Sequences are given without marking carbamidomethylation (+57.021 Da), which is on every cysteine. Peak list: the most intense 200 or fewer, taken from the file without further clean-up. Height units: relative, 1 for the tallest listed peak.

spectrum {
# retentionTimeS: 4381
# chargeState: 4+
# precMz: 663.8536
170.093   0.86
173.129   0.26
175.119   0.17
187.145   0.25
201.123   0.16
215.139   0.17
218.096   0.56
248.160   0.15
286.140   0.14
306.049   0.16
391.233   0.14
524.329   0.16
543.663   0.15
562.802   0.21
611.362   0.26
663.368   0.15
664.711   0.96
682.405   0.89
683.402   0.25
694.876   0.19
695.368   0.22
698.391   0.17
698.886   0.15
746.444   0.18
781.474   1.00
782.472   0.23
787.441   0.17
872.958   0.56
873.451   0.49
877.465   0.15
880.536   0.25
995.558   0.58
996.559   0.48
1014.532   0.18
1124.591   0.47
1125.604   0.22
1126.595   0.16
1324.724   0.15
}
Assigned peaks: y1 +R 175.12, y4 +HIV 524.33, y5 +S 611.36, y6 +A 682.41, y7 +V 781.47, y7++ 391.23, y8 +V 880.54, y9 +D 995.56, y10 +E 1124.59, y10++ 562.80, y12 +SL 1324.72, y13++ +A 698.39, b2 +LT 215.14, a2 187.15, internal TV-CO 173.13, internal TV 201.12, y6 isotope 683.40, y13++ isotope 698.89, y7 isotope 782.47, y9 isotope 996.56
First choice: LTATVEASQENLASLEDVVASHIVR
Probability correct: 0.90
Modified residues: none | Calculated monoisotopic mass: 2651.3766 Da | Explained intensity: 53% | Cleavages seen: 11 of 24 | Protein match: DUF2218 domain-containing protein (BruAb1_1279, Q57CL8) | Residues: 56-80 | Species: Brucella abortus | Precursor neutral mass: 2651.385 Da | Residues whose order the peaks leave open: L1-T2, A3-L12, S14-L15, H22-V24

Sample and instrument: The specimen is from Brucella abortus. Recorded for this sample: strain: 104-M; material: cells. Enzyme: trypsin. Tandem mass spectra were obtained on Q Exactive.